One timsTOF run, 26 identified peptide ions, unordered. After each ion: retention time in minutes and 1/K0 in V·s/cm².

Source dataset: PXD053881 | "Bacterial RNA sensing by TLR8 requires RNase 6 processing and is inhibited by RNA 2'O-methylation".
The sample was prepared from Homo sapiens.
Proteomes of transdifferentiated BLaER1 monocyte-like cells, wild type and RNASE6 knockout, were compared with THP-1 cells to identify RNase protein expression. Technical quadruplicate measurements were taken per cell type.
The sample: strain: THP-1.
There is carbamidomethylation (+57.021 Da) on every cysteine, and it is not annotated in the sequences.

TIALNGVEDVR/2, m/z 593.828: 43.6 min, 1/K0 0.931
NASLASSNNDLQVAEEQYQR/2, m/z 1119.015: 50.2 min, 1/K0 1.189
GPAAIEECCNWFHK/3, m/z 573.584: 49.8 min, 1/K0 0.806
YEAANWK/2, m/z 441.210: 14.5 min, 1/K0 0.755
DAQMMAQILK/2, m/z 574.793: 60.6 min, 1/K0 0.898
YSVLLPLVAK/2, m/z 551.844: 73.4 min, 1/K0 0.865
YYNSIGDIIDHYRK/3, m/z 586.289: 60.7 min, 1/K0 0.838
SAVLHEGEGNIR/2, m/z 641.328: 11.7 min, 1/K0 0.941
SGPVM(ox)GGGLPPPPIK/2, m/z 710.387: 45.2 min, 1/K0 0.979
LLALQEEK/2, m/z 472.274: 27.8 min, 1/K0 0.830
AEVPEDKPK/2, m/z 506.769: 6.0 min, 1/K0 0.837
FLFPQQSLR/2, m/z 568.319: 59.4 min, 1/K0 0.902
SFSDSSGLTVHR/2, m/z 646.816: 21.7 min, 1/K0 0.930
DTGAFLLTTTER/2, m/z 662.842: 59.5 min, 1/K0 0.943
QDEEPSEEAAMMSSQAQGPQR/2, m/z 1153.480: 40.1 min, 1/K0 1.234
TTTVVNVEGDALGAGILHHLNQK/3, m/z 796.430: 69.3 min, 1/K0 0.974
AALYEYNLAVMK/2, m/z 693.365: 65.7 min, 1/K0 0.980
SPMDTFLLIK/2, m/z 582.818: 78.8 min, 1/K0 0.886
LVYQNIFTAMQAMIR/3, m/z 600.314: 93.0 min, 1/K0 0.864
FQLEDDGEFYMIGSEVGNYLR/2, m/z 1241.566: 90.4 min, 1/K0 1.272
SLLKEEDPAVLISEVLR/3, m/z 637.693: 87.4 min, 1/K0 0.850
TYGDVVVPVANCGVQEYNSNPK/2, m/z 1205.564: 59.4 min, 1/K0 1.230
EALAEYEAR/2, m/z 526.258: 20.2 min, 1/K0 0.874
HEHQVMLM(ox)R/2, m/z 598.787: 6.8 min, 1/K0 0.907
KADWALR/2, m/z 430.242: 15.2 min, 1/K0 0.767
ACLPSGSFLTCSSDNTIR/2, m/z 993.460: 62.6 min, 1/K0 1.140